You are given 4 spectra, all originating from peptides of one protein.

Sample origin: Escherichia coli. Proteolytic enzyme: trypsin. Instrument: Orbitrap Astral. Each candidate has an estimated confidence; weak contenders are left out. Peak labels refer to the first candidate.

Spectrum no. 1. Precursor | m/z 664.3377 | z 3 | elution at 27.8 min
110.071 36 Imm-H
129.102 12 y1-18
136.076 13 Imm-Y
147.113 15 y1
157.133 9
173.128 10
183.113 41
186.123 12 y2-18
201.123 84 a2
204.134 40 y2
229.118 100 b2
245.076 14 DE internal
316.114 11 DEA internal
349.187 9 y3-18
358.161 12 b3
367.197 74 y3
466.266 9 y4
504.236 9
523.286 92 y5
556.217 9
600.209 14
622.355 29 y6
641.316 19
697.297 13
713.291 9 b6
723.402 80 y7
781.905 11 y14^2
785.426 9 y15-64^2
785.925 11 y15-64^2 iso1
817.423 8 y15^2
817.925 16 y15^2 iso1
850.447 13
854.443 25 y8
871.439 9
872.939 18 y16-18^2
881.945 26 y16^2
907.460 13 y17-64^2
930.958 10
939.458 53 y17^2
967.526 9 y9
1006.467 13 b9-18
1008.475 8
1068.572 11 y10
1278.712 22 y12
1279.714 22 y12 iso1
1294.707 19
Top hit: LDEAM(+15.99)HPLTLMTVGVYGK (prob. 0.95)

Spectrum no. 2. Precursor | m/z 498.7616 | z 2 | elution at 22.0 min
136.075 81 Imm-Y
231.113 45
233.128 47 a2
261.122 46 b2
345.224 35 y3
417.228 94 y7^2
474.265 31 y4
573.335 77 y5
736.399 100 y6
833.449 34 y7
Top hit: YPYVEGLR (prob. 0.99)

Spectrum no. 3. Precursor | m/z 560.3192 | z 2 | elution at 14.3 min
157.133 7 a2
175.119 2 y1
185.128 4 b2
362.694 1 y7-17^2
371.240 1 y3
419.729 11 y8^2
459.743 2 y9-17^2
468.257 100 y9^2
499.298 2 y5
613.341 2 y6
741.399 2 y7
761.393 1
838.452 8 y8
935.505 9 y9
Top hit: ALPPQNGAPVR (prob. 0.99)

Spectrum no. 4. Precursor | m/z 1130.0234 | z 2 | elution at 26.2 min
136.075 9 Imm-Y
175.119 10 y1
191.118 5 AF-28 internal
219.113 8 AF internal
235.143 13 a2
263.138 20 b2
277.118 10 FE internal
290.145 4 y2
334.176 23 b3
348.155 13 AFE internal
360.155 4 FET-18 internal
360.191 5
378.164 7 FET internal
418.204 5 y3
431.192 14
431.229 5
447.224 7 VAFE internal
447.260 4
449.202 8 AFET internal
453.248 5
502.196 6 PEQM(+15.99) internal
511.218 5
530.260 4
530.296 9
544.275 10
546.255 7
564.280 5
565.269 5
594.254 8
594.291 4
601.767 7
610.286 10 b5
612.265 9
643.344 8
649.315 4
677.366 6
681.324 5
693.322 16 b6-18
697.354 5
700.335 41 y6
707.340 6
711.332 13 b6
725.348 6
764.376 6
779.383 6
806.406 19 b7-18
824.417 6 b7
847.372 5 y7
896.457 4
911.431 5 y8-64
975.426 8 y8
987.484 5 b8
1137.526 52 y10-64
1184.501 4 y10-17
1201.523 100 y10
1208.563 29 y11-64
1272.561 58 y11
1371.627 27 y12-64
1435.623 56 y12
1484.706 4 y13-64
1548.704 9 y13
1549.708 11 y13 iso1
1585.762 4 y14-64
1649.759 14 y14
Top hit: YVAFETIYAPEQM(+15.99)PGQQDR (prob. 0.99)

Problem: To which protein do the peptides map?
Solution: Protein-methionine-sulfoxide reductase catalytic subunit MsrP (msrP, Q8XB74).

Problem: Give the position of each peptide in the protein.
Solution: YVAFETIYAPEQMPGQQDR (176-194), YPYVEGLR (202-209), LDEAMHPLTLMTVGVYGK (210-227), ALPPQNGAPVR (228-238).

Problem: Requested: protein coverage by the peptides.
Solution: The peptides include 56 of the 334 residues of the protein (17%).